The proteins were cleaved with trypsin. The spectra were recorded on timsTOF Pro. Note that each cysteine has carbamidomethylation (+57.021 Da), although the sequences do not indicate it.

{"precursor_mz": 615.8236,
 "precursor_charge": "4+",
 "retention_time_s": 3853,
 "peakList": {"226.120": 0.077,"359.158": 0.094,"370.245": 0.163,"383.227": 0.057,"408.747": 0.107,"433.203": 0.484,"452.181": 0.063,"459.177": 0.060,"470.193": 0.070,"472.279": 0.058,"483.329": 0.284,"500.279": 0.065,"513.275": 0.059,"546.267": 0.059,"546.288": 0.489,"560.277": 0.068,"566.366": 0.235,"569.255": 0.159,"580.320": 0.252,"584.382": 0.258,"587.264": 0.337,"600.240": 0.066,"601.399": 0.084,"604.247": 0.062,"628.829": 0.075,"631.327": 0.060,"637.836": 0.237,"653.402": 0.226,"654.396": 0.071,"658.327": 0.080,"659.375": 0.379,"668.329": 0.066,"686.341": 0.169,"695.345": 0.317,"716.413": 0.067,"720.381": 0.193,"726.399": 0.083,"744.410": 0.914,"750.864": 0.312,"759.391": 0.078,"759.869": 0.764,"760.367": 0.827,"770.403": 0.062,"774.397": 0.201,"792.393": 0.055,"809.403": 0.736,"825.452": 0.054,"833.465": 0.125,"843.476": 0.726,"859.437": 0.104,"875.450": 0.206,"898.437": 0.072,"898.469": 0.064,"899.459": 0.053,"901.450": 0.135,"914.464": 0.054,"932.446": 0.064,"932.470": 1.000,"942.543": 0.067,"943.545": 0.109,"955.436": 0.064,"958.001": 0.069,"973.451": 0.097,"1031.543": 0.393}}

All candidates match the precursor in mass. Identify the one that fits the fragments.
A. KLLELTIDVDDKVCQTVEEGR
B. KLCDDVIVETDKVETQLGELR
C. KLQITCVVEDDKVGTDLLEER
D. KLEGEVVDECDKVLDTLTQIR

Best fit: C

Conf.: 0.99
Peak annotations: 359.158 = int. DDK, 370.245 = b3, 433.203 = y3, 483.329 = b4, 546.288 = y4, 566.366 = b5-H2O, 580.320 = y10 2+, 584.382 = b5, 628.829 = y11-H2O 2+, 637.836 = y11 2+, 659.375 = y5, 686.341 = y12-H2O 2+, 695.345 = y12 2+, 716.413 = a6, 726.399 = b6-H2O, 744.410 = b6, 750.864 = y13-H2O 2+, 759.869 = y13 2+, 760.367 = y13 2+ isotope, 774.397 = y6, 809.403 = y14 2+, 825.452 = b7-H2O, 843.476 = b7, 875.450 = y7, 901.450 = b16 2+, 914.464 = y8-H2O, 932.470 = y8, 942.543 = b8, 958.001 = b17 2+, 1031.543 = y9